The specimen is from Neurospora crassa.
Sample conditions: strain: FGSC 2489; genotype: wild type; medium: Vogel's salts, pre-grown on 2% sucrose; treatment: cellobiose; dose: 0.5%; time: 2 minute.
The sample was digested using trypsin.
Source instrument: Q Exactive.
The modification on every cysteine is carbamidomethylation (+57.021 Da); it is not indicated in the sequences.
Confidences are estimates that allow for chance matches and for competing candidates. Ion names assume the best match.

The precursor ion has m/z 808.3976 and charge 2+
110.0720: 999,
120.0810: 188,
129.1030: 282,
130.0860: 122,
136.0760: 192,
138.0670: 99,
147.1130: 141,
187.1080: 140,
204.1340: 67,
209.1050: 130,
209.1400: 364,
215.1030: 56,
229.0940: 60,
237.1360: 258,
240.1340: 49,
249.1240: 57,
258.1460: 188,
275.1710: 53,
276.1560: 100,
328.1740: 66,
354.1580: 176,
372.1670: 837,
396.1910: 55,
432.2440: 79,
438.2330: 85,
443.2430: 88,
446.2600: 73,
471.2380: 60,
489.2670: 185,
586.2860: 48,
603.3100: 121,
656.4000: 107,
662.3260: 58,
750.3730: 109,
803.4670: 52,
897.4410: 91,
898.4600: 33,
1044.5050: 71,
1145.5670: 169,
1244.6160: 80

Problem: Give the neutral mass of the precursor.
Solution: Result 1614.781 Da; calc: (m/z − 1.00728) × 2.

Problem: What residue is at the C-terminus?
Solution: Lysine, symbol K.

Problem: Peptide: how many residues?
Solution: Number of residues: 14.

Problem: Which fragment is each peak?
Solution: 110.0720 (Imm-H), 372.1670 (b3), 209.1400 (int HV-CO), 129.1030 (y1-H2O), 237.1360 (int HV), 136.0760 (Imm-Y), 120.0810 (Imm-F), 258.1460 (y2-H2O), 489.2670 (y5), 354.1580 (b3-H2O), 1145.5670 (y10), 147.1130 (y1), 209.1050 (int AH), 130.0860 (y1-NH3), 603.3100 (y6), 750.3730 (y7), 276.1560 (y2), 897.4410 (y8), 443.2430 (a4), 1244.6160 (y11), 432.2440 (y4), 1044.5050 (y9), 229.0940 (int NGG), 471.2380 (b4), 249.1240 (int TF), 396.1910 (int TFF), 586.2860 (y6-NH3)

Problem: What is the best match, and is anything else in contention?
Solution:
- YAHVTFFFNGGVEK: firm, 99%

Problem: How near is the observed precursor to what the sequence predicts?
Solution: The error is -1.5 ppm, given a calculated m/z of 808.3988.